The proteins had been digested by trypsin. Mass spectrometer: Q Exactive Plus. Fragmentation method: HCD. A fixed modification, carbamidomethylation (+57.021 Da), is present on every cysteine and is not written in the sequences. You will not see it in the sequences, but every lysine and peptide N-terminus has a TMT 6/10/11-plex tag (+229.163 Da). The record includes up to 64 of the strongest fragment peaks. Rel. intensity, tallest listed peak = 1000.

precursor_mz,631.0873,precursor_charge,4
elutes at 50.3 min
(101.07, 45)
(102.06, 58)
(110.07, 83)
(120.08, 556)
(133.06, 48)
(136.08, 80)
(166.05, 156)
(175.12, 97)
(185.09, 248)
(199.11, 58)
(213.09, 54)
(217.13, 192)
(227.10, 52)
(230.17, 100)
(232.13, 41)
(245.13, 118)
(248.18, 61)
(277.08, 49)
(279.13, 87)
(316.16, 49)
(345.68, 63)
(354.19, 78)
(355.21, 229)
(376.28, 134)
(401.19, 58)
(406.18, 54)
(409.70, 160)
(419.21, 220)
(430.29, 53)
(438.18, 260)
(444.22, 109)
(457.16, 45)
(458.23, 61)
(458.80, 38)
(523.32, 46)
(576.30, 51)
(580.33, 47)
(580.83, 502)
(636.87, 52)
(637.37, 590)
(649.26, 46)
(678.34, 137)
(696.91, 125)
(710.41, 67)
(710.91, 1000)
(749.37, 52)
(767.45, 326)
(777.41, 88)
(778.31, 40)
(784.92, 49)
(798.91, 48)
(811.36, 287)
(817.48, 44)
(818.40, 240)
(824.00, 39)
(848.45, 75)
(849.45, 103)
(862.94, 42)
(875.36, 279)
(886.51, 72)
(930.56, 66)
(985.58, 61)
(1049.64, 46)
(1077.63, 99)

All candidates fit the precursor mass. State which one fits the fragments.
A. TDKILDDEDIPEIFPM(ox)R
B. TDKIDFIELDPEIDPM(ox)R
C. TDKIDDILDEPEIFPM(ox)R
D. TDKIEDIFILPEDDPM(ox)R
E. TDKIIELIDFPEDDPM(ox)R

The peptide is TDKIEDIFILPEDDPM(ox)R (D).

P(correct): 99%
Annotation: 102.06 is imm(E), 120.08 is imm(F), 175.12 is y1, 185.09 is int. DP-CO, 199.11 is int. PE-CO, 213.09 is int. DP, 227.10 is int. PE, 230.17 is tag ion, 355.21 is y3-CH4SO, 406.18 is y7-CH4SO 2+, 419.21 is y3, 438.18 is y7 2+, 457.16 is int. PEDD, 458.80 is b4 2+, 523.32 is b5 2+, 580.83 is b6 2+, 637.37 is b7 2+, 649.26 is y5, 710.91 is b8 2+, 767.45 is b9 2+, 778.31 is y6, 811.36 is y7-CH4SO, 824.00 is b10 2+, 875.36 is y7